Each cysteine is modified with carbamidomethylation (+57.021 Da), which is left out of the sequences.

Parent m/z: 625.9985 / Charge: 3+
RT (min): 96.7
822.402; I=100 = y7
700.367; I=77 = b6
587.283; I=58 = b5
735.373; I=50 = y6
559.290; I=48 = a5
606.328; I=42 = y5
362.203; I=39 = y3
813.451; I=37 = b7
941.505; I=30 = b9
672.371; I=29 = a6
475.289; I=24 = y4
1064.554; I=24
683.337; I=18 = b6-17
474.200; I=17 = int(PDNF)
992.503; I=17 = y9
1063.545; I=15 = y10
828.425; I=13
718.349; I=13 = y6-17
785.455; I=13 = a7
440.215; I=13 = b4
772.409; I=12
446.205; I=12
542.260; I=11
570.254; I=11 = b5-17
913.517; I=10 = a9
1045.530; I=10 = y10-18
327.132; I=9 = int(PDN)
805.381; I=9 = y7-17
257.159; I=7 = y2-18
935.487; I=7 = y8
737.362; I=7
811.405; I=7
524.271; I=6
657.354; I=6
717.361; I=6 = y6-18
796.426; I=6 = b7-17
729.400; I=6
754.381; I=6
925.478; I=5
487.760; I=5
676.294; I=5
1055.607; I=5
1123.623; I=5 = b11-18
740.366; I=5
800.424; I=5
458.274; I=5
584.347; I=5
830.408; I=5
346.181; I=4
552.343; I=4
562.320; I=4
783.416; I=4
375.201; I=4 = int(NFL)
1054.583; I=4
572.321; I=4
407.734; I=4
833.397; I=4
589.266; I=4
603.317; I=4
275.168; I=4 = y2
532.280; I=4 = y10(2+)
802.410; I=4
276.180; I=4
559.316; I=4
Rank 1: LPDNFLIAGLSEMISQK [0.99]
Formula: C84H138N20O26S; Precursor mass error: -4.0 ppm; Bond coverage: 12 of 16; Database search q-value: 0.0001; Order not shown by the fragments: L1-N4, Q16-K17

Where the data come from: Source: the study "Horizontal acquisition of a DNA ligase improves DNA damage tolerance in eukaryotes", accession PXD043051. Source organism: Adineta vaga. The sample: material: whole animal soluble protein extract. Digestion enzyme: trypsin. MS instrument: timsTOF Pro.